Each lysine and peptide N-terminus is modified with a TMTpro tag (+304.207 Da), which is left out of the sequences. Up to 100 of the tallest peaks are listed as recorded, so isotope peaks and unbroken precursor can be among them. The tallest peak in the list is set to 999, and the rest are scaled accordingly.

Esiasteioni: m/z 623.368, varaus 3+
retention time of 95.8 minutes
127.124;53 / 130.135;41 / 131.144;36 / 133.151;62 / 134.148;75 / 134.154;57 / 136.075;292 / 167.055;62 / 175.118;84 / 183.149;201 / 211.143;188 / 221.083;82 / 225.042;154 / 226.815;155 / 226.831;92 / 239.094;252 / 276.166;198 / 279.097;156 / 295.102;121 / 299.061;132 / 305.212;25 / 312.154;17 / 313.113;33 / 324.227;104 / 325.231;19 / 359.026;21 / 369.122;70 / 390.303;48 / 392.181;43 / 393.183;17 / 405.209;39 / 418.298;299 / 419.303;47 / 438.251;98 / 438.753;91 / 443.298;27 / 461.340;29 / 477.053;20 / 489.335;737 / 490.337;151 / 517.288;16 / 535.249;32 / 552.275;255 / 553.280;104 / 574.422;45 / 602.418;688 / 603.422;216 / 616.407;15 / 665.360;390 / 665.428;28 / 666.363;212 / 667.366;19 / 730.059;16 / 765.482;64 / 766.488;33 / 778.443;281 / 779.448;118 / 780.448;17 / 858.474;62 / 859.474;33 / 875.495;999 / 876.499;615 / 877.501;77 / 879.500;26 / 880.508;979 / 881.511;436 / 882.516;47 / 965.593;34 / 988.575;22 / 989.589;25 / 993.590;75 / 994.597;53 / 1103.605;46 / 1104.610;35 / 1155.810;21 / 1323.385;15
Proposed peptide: LAIYDIPLLFETR, confident, 99%
Modifications: only the fixed ones
Elemental formula: C83[13C]7H143N17[15N]2O23
Monoisotopic mass: 1867.0780 Da
Explained intensity: 87%
Bonds covered: 12 of 12
Protein match: Dephospho-CoA kinase (coaE, Q6MIK8)
Protein positions: 109-121
Measured neutral mass: 1867.082 Da
Order taken from the database: none
Fragment ions:
* 127.124 = reporter
* 130.135 = reporter
* 131.144 = reporter
* 133.151 = reporter
* 134.148 = reporter
* 134.154 = reporter
* 136.075 = immonium Y
* 175.118 = y1
* 183.149 = IP-CO internal
* 211.143 = IP internal
* 276.166 = y2
* 279.097 = YD internal
* 305.212 = whole tag
* 324.227 = IPL internal
* 325.231 = IPL internal iso1
* 390.303 = a1
* 392.181 = IYD internal
* 393.183 = IYD internal iso1
* 405.209 = y3
* 418.298 = b1
* 419.303 = b1 iso1
* 438.251 = y7(2+)
* 438.753 = y7(2+) iso1
* 461.340 = a2
* 489.335 = b2
* 490.337 = b2 iso1
* 535.249 = y4-NH3
* 552.275 = y4
* 553.280 = y4 iso1
* 574.422 = a3
* 602.418 = b3
* 603.422 = b3 iso1
* 665.360 = y5
* 666.363 = y5 iso1
* 667.366 = y5 iso2
* 765.482 = b4
* 766.488 = b4 iso1
* 778.443 = y6
* 779.448 = y6 iso1
* 780.448 = y6 iso2
* 858.474 = y7-NH3
* 859.474 = y7-NH3 iso1
* 875.495 = y7
* 876.499 = y7 iso1
* 877.501 = y7 iso2
* 880.508 = b5
* 881.511 = b5 iso1
* 882.516 = b5 iso2
* 965.593 = a6
* 988.575 = y8
* 993.590 = b6
* 994.597 = b6 iso1
* 1103.605 = y9
* 1104.610 = y9 iso1

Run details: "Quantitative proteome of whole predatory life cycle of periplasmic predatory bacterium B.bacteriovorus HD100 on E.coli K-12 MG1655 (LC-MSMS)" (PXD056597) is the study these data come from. Organism(s): Bdellovibrio bacteriovorus HD100. Proteins were digested with trypsin. Instrument | Orbitrap Fusion Lumos.